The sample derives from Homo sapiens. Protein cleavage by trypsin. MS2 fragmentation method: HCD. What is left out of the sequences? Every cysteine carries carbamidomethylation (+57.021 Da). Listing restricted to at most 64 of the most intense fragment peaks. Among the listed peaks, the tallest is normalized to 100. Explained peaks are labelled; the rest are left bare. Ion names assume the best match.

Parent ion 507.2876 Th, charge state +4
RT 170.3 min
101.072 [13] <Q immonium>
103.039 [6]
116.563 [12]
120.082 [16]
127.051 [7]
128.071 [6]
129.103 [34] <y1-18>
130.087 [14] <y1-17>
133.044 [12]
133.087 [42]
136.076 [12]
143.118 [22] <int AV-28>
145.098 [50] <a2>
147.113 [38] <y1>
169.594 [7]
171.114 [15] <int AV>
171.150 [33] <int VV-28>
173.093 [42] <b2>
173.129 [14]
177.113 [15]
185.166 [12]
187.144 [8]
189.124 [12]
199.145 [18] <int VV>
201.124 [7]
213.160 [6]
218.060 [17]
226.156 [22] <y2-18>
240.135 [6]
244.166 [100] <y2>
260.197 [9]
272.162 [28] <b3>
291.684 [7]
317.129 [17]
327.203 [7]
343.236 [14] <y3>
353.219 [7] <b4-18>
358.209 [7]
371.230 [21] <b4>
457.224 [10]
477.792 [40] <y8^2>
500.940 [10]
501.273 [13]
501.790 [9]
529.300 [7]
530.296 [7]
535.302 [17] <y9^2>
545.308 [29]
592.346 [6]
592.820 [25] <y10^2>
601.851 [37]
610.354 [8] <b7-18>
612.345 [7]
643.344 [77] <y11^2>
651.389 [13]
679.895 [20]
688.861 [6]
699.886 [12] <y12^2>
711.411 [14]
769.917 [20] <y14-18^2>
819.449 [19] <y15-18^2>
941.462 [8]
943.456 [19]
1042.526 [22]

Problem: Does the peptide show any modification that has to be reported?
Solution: None.

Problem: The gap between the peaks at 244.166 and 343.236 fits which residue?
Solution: That is a gap of 99.070, so it matches valine (V) (residue mass 99.068).

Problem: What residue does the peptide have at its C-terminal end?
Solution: K (lysine).

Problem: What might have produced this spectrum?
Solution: TAVVVGTITDDVRVQEVPK
Estimated probability: 0.99
Not ruled out: nothing close

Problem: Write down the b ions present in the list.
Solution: b2, b3 and b4.

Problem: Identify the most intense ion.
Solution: Ion: y2. m/z: 244.166. Corresponds to the last 2 residues (PK), charge 1+.

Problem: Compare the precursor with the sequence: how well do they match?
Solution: The calculated m/z equals 507.2849; accordingly, the error equals +5.3 ppm.

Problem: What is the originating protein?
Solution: Large ribosomal subunit protein eL18 (RPL18, Q07020), residues 79 to 97.